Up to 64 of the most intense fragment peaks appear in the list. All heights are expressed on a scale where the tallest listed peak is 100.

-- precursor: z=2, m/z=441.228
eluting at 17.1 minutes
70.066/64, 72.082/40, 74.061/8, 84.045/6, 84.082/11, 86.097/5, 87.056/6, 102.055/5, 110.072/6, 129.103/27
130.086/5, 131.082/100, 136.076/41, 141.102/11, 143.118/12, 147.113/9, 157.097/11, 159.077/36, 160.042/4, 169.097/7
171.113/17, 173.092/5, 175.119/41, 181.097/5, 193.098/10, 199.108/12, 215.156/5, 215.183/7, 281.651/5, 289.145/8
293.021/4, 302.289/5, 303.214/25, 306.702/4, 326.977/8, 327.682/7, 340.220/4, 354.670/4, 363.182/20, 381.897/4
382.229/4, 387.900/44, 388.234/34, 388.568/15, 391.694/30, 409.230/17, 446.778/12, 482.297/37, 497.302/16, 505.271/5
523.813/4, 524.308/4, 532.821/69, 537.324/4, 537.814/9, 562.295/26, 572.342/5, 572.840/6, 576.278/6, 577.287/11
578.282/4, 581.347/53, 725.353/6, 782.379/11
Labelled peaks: 175.119 = y1, 303.214 = y2, 505.271 = y4, 562.295 = y5, 281.651 = y5²⁺, 725.353 = y6, 363.182 = y6²⁺, 782.379 = y7, 391.694 = y7²⁺, 157.097 = b2, 354.670 = y6-NH3²⁺, 129.103 = a2, 72.082 = V immonium, 84.082 = K-NH3 immonium, 136.076 = Y immonium
Putative peptide: VGYGSDKR
Estimated probability: 0.99
PTMs: none; Formula: C37H60N12O13; Calculated monoisotopic mass: 880.4403 Da; Matched intensity: 29%; Source protein: Ribosomal protein L32 (Esi_0082_0012, D8LTG6); Location: 59-66; Taxon: Ectocarpus siliculosus; Measured neutral mass: 880.441 Da; Cleavage: one end was not made by the enzyme

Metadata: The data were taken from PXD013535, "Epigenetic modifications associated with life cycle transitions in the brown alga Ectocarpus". Organism: Ectocarpus siliculosus. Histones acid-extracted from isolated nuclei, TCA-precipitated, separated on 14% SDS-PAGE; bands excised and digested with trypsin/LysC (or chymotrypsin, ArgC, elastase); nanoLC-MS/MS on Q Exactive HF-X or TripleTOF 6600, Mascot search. Experimental condition: strain: Ec32; material: histones from isolated nuclei; extract: acid-extracted histones, SDS-PAGE gel band, protease digest. The proteins had been digested by trypsin. These are HCD spectra acquired on Q Exactive HF-X.